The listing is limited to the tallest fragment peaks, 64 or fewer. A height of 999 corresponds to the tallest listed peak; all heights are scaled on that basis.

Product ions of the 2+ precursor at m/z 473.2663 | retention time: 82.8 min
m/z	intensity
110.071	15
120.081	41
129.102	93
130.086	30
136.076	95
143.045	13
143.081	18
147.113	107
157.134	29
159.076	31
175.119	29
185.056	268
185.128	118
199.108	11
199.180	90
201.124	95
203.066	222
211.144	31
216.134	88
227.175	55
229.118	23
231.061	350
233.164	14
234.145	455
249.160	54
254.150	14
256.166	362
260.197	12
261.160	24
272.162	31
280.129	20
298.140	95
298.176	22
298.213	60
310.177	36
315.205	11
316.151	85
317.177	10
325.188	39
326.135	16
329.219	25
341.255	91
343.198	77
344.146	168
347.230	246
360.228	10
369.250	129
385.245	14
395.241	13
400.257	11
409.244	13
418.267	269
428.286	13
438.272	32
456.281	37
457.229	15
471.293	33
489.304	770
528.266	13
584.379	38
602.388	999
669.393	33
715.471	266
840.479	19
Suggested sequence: DDILAALSK
Chance of being right: 99%
Explained intensity: 82%
Bonds covered: 7 of 8
Protein match: glutathione transferase (g.19745, A0A1B6FP64)
Order taken from the database: none
Explained peaks: y1-H2O = 129.102, y1-NH3 = 130.086, AA internal = 143.081, y1 = 147.113, LA-CO internal = 157.134, LA internal = 185.128, IL-CO internal = 199.180, y4-NH3^2 = 201.124, a2 = 203.066, y2-H2O = 216.134, IL internal = 227.175, DI internal = 229.118, b2 = 231.061, y2 = 234.145, ALS-H2O internal = 254.150, LAA internal = 256.166, ALS internal = 272.162, ILA internal = 298.213, a3 = 316.151, b3-H2O = 326.135, y3-H2O = 329.219, AALS internal = 343.198, b3 = 344.146, y3 = 347.230, ILAA internal = 369.250, y4-H2O = 400.257, y4 = 418.267, b4 = 457.229, y5-H2O = 471.293, y5 = 489.304, b5 = 528.266, y6-H2O = 584.379, y6 = 602.388, y7 = 715.471

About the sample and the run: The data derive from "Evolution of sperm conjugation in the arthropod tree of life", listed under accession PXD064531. Sample details: organism: Cuerna striata; material: spermatostyles (pooled from several males); extract: SDS-PAGE gel slice, in-gel tryptic digest; fraction: gel slice 4. Proteins were proteolysed with trypsin. The mass spectrometer was Orbitrap Fusion Lumos.